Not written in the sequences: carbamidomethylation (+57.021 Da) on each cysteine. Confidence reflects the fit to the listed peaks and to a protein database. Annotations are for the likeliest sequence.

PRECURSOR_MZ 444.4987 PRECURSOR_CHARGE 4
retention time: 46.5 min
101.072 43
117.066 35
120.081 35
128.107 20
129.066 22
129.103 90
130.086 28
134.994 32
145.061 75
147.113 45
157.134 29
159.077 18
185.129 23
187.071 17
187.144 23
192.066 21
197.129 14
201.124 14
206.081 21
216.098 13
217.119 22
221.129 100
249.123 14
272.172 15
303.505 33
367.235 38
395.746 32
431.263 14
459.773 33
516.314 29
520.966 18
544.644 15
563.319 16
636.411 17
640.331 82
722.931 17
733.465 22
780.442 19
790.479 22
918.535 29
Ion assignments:
147.113,y1
636.411,y5
733.465,y6
367.235,y6++
790.479,y7
395.746,y7++
431.263,y8++
918.535,y9
459.773,y9++
516.314,y10++
722.931,y14++
780.442,y15++
563.319,y17+++
145.061,b2
216.098,b3
129.103,y1-H2O
130.086,y1-NH3
117.066,a2
101.072,internal GA-CO
129.066,internal GA
159.077,internal AD-CO
187.071,internal AD
120.081,Imm-F
Peptide candidates: {"SGADADKVLGAGPFKLTK": "99%"}
Modified residues: none
Formula: C79H131N21O25
Monoisotopic mass: 1773.9625 Da
Error: +1.8 ppm
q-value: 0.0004

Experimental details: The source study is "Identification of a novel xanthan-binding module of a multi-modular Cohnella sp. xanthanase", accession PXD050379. The sample derives from Cohnella sp. Digestion was done with trypsin. Fragmentation: HCD; instrument: Q Exactive HF.